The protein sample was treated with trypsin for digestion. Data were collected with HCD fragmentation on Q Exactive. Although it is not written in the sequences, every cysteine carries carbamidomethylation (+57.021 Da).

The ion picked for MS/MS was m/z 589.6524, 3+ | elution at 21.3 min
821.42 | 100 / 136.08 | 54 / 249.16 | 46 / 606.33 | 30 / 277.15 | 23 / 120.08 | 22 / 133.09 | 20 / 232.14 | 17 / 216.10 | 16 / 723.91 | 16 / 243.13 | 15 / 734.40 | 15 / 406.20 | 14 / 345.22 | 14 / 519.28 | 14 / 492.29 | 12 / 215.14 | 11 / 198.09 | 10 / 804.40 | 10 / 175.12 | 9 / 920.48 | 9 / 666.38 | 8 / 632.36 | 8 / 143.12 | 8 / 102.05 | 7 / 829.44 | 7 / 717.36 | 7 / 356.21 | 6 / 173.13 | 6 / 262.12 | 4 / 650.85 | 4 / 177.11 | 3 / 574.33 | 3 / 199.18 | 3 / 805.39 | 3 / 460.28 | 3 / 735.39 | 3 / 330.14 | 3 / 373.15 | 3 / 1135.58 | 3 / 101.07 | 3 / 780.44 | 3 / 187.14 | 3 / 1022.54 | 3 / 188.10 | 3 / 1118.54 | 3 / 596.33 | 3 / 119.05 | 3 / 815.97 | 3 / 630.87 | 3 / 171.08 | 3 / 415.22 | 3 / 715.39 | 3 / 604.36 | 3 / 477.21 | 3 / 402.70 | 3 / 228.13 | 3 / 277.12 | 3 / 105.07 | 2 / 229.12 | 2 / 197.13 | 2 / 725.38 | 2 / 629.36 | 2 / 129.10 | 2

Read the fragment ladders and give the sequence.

Precursor neutral mass is 1765.935 Da (m/z 589.6524, charge state 3+).

y series, read from the C-terminus, beginning at water plus a proton (19.018):
y1 175.12: +156.10 = R
y2 232.14: +57.02 = G
y3 345.22: +113.08 = L/I
y4 492.29: +147.07 = F
y5 606.33: +114.04 = N
y6 734.40: +128.07 = Q
y7 821.42: +87.02 = S
y8 920.48: +99.06 = V
y10 1135.58: +215.10 = a gap that fits N + T, or Q + S (order open)
MH+ minus the last y ion: 631.36 = a stretch of undetermined residues

The b series is read from the N-terminus and starts from a proton (1.007):
b2 277.15: +276.14 = a gap that fits L/I + Y (order open)
b3 406.20: +129.05 = E
b4 519.28: +113.08 = L/I
b5 632.36: +113.08 = L/I

What the steps support is {276.14}ELL{215.10}VSQNFLGR; they leave the rest open. I and L are not distinguished.

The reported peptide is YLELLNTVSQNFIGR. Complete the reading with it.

YL weighs 276.147, for the gap of 276.14.
NT weighs 215.091, for the gap of 215.10.
Total: 1765.936 Da calculated, 1765.935 Da from the precursor.

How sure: 0.99
Explained peaks: {"101.07": "Imm-Q", "102.05": "Imm-E", "120.08": "Imm-F", "136.08": "Imm-Y", "175.12": "y1", "188.10": "int(NT-28)", "198.09": "int(NT-18)", "215.14": "int(LE-28)", "216.10": "int(NT)", "228.13": "int(LN)", "232.14": "y2", "243.13": "int(LE)", "249.16": "a2", "262.12": "int(NF)", "277.15": "b2", "330.14": "int(SQN)", "345.22": "y3", "402.70": "y7-17^2", "406.20": "b3", "477.21": "int(SQNF)", "492.29": "y4", "519.28": "b4", "604.36": "a5", "606.33": "y5", "632.36": "b5", "717.36": "y6-17", "734.40": "y6", "804.40": "y7-17", "821.42": "y7", "829.44": "b7-18", "920.48": "y8", "1135.58": "y10"}